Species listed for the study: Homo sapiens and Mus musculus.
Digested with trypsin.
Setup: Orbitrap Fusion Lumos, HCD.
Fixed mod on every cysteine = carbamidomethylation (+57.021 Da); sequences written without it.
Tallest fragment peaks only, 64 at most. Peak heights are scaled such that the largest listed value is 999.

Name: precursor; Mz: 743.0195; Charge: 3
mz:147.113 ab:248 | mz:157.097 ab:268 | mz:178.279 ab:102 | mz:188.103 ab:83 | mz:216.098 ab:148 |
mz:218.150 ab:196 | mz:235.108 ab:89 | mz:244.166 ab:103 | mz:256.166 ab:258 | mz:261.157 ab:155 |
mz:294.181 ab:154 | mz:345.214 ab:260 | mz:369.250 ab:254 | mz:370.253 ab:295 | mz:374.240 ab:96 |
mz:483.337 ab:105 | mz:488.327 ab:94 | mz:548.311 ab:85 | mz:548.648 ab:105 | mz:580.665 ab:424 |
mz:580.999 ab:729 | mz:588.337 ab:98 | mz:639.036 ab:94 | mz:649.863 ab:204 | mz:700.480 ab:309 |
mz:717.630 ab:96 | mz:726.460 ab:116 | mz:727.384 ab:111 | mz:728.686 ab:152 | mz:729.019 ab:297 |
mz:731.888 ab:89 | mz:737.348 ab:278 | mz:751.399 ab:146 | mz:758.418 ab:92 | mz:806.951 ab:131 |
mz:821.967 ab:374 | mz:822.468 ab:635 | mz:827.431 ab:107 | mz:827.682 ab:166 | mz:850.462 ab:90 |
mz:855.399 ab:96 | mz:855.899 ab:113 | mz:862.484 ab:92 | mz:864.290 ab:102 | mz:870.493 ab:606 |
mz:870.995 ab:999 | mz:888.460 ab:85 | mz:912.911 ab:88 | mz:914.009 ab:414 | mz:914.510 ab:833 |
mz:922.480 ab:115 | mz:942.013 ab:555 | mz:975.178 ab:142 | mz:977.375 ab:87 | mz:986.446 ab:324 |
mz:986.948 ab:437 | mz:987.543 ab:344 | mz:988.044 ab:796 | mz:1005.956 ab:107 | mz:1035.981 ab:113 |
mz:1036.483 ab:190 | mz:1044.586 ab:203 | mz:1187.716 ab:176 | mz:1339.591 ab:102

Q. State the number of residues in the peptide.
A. It has 18 residues.

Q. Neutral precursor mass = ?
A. That works out to 2226.037 Da: (m/z − 1.00728) × 3.

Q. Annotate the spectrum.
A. 147.113: y1+ +K, 218.150: y2+ +A, 588.337: y5+ +LQE, 751.399: y6+ +Y, 888.460: y7+ +H, 855.399: y14++, 912.911: y15++ +D, 986.446: y16++ +F, 1035.981: y17++ +V, 157.097: b1+ +(carb)-L, 256.166: b2+ +V, 1339.591: b11+, 737.348: precursor-NH3+++, 855.899: y14++ iso1, 986.948: y16++ iso1, 1036.483: y17++ iso1

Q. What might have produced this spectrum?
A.
  (carb)-LVFDDRNYSADHYLQEAK (prob. 85%)

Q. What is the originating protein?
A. AF4/FMR2 family member 4 (AFF4, Q9UHB7, Homo sapiens), residues 906 to 923.

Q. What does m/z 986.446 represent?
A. Ion: y16++. m/z: 986.446. Corresponds to the last 16 residues (FDDRNYSADHYLQEAK), charge 2+.

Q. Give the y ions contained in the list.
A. y1, y2, y5, y6, y7, y14, y15, y16 and y17.

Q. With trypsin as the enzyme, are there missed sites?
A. n = 1; after R6.